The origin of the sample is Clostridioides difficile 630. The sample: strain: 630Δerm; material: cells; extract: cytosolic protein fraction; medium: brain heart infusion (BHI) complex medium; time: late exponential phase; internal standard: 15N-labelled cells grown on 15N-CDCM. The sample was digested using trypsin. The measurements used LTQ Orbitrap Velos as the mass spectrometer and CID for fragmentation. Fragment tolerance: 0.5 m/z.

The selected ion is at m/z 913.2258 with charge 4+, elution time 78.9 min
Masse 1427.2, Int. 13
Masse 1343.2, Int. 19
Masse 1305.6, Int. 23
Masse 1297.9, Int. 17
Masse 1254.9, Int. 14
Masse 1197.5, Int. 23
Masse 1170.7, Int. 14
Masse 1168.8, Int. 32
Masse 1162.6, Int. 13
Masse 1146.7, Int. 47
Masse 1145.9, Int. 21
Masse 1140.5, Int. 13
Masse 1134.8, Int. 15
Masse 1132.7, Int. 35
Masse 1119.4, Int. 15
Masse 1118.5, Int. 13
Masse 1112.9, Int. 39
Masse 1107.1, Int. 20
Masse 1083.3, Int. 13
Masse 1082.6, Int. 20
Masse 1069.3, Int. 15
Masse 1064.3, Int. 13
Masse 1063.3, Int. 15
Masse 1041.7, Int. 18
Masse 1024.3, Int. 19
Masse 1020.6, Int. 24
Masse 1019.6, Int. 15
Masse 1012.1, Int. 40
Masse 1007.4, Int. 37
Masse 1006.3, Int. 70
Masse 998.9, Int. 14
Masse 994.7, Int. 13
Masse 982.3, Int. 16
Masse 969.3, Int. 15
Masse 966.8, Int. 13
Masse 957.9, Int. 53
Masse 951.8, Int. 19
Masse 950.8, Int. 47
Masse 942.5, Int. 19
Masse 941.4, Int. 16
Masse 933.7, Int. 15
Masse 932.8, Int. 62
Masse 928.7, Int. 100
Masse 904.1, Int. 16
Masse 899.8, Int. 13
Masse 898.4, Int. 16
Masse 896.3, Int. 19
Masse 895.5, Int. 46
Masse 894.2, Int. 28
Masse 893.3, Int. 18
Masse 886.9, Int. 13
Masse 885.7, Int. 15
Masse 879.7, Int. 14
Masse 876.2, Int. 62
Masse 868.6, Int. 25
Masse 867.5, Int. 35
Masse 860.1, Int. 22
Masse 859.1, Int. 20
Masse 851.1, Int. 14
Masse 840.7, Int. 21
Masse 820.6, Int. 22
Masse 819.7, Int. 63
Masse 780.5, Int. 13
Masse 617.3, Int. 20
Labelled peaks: 617.3 -> y5, 780.5 -> y6 +Y, 867.5 -> y7 +S, 819.7 -> y13 2+, 876.2 -> y14 2+ +L, 932.8 -> y15 2+ +L, 982.3 -> y16 2+ +V, 1132.7 -> y19 2+ +GDE, 1254.9 -> y21 2+ +DE, 1112.9 -> y29 3+, 928.7 -> b9, 1041.7 -> b10 +L, 894.2 -> b17 2+, 950.8 -> b18 2+ +L
Matches:
1. NSITNTLLALTDEGDEVLLPKPYWVSYPEMIK (prob. 0.99)
Formula: C167H261N37O52S
Monoisotopic mass: 3648.8637 Da
Precursor error: +2.8 ppm
Intensity explained: 34%
Bonds covered: 12 of 31
Protein match: Aminotransferase (aspC, Q18CJ7)
Protein positions: 100-131
Organism: Clostridioides difficile
Observed mass: 3648.874 Da